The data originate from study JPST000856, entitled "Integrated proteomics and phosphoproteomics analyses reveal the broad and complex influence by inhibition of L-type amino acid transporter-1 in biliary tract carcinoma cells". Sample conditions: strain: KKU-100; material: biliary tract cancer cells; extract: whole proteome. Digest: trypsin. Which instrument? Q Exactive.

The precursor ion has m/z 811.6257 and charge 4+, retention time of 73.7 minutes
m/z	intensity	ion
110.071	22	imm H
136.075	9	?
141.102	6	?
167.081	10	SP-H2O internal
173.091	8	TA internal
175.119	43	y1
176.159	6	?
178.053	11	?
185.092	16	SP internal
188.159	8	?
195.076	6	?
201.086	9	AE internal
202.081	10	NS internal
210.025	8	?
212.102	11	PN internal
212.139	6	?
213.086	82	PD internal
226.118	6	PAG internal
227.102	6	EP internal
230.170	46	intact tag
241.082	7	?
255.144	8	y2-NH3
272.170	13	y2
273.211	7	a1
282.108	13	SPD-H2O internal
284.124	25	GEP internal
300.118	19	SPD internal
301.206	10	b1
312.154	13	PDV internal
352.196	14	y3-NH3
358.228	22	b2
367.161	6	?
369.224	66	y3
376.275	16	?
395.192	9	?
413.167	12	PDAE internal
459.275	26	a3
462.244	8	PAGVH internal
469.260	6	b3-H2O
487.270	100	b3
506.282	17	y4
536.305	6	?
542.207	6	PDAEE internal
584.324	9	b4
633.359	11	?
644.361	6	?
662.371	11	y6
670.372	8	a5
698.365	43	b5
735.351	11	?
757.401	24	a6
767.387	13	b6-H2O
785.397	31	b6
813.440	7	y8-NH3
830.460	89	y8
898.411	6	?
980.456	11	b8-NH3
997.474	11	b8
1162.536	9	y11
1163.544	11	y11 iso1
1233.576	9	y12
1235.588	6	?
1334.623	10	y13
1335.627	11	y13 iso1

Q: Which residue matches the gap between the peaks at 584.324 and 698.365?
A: The residue matching the gap of 114.041 is asparagine (N), residue mass 114.043.

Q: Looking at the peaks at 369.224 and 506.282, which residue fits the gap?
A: Gap: 137.058 | Match: histidine (H) | Residue mass: 137.059

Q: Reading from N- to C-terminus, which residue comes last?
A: Arginine, written R.

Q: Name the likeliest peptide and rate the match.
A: [TMT6plex]-AGEPNSPDAEEANSPDVTAGC[Carbamidomethyl]DPAGVHPPR
P(correct): 99%

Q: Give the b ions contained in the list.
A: b1, b2, b3, b4, b5, b6 and b8.

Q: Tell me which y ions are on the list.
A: y1, y2, y3, y4, y6, y8, y11, y12 and y13.